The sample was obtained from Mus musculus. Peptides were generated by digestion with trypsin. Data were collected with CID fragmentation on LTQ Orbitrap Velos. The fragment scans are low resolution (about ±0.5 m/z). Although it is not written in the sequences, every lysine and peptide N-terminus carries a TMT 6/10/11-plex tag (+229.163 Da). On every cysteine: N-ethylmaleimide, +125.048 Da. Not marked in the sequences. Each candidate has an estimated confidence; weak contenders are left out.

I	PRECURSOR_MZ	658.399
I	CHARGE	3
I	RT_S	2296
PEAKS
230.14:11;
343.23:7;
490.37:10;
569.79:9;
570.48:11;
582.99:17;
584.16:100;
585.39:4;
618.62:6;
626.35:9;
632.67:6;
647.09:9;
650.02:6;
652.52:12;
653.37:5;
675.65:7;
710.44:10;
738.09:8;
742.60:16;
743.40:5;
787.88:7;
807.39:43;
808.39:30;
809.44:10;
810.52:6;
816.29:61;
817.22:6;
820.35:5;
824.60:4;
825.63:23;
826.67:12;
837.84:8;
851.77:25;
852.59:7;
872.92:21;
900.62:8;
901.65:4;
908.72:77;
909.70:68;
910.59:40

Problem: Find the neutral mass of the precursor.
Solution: Applying (m/z − 1.00728) × 3 yields 1972.175 Da.

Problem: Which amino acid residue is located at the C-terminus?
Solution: That is arginine (R).

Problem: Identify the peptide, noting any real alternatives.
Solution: LFYGVKPGPGVGAPR
Confidence in the match: almost certain

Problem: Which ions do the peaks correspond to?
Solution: 490.37 b_2, 582.99 y_10 2+, 584.16 b_6 2+, 710.44 y_8 or b_4, 738.09 b_10 2+, 742.60 y_13 2+, 807.39 y_9, 816.29 y_14 2+ or b_12 2+, 851.77 b_13 2+

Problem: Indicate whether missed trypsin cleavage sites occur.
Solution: No.